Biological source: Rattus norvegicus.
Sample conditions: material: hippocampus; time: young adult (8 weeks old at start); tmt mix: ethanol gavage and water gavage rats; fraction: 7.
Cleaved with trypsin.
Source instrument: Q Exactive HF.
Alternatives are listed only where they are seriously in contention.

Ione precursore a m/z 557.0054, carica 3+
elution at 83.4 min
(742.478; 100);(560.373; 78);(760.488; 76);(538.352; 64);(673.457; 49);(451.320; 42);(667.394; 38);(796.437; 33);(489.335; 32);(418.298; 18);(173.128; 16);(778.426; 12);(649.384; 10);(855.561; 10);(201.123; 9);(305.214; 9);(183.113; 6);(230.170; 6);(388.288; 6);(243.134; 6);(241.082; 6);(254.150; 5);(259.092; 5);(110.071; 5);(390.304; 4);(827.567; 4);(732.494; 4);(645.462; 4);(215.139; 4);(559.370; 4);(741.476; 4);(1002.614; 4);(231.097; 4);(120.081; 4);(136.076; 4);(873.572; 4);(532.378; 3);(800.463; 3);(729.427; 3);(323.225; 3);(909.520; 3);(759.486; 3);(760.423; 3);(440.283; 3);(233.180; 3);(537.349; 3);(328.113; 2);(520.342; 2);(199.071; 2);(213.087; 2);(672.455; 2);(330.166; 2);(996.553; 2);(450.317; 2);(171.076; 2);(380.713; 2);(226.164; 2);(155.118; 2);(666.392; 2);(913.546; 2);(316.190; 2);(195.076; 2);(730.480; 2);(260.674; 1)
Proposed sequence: [+304.2071]-LAALSIEESK[+304.2071]
Certainty: 99%
Formula: C62[13C]14H131N13[15N]4O23
Calculated monoisotopic mass: 1667.9955 Da
Mass error: -0.7 ppm
Cleavages seen: 9 of 9
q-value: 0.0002
Assigned peaks: 173.128 is int LS-CO, 183.113 is int LS-H2O, 201.123 is int LS, 215.139 is int IE-CO, 226.164 is y(1) 2+, 231.097 is int EE-CO, 241.082 is int EE-H2O, 243.134 is int IE, 259.092 is int EE, 260.674 is y(2)-H2O 2+, 305.214 is intact tag, 330.166 is int SIE, 390.304 is a(1), 418.298 is b(1), 451.320 is y(1), 489.335 is b(2), 520.342 is y(2)-H2O, 532.378 is a(3), 538.352 is y(2), 560.373 is b(3), 645.462 is a(4), 649.384 is y(3)-H2O, 667.394 is y(3), 673.457 is b(4), 732.494 is a(5), 742.478 is b(5)-H2O, 760.488 is b(5), 778.426 is y(4)-H2O, 796.437 is y(4), 855.561 is b(6)-H2O, 873.572 is b(6), 909.520 is y(5), 996.553 is y(6), 1002.614 is b(7)